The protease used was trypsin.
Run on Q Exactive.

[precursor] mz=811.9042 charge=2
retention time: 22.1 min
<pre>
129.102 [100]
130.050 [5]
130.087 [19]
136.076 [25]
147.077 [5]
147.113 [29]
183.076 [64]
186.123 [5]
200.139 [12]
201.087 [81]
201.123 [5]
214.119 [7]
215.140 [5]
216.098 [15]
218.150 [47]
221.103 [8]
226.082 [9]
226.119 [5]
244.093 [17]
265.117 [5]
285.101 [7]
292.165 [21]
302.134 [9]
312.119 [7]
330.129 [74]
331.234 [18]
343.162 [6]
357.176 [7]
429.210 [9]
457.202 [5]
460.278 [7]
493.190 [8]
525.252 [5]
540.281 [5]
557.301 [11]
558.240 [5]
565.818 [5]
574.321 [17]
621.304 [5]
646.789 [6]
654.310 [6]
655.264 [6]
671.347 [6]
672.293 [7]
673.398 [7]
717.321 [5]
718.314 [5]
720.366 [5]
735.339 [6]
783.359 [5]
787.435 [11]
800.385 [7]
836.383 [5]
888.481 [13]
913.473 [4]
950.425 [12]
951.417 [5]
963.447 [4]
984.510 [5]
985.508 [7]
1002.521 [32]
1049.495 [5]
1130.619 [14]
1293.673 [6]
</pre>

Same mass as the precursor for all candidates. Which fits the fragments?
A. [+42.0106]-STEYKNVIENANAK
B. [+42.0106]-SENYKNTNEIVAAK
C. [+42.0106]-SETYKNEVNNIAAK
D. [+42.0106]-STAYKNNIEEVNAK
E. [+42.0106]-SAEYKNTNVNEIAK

Which one? E, [+42.0106]-SAEYKNTNVNEIAK.

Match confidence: 99%
Identified fragments: 129.10: y1-H2O, 201.09: b2, 330.13: b3, 183.08: b2-H2O, 218.15: y2, 1002.52: y9, 147.11: y1, 136.08: immonium Y, 292.17: internal-YK, 130.09: y1-NH3, 331.23: y3, 244.09: internal-NE, 574.32: y5, 216.10: internal-NT, 1130.62: y10, 888.48: y8, 200.14: y2-H2O, 950.43: b8, 557.30: y5-NH3, 787.44: y7, 429.21: internal-NTNV, 226.08: internal-NE-H2O, 302.13: a3, 493.19: b4, 460.28: y4, 985.51: y9-NH3, 214.12: internal-NV, 357.18: internal-NEI, 673.40: y6, 312.12: b3-H2O, 735.34: b6, 1293.67: y11, 646.79: b11 2+, 343.16: internal-VNE, 457.20: internal-NVNE, 984.51: y9-H2O, 201.12: y2-NH3, 1049.50: b9, 565.82: y10 2+, 525.25: b9 2+, 717.32: b6-H2O, 836.38: b7, 186.12: internal-NV-CO, 718.31: b6-NH3, 130.05: b1